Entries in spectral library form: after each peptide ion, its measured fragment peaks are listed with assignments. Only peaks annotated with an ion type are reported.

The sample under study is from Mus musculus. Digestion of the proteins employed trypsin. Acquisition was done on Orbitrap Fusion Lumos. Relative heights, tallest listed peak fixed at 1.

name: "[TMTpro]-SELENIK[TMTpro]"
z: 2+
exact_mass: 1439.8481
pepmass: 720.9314
peaks:
  305.214: 0.419  # tag ion
  364.251: 0.054  # a1
  392.246: 0.285  # b1
  451.319: 1.000  # y1
  493.293: 0.128  # a2
  503.280: 0.042  # b2-H2O
  521.288: 0.558  # b2
  564.403: 0.337  # y2
  606.378: 0.079  # a3
  634.372: 0.388  # b3
  661.419: 0.047  # y3-NH3
  678.446: 0.418  # y3
  735.422: 0.116  # a4
  763.414: 0.605  # b4
  807.487: 0.292  # y4
  849.463: 0.137  # a5
  877.458: 0.843  # b5
  920.572: 0.197  # y5
  962.546: 0.166  # a6
  990.540: 0.534  # b6
  1049.615: 0.097  # y6
Reliability: high, 99%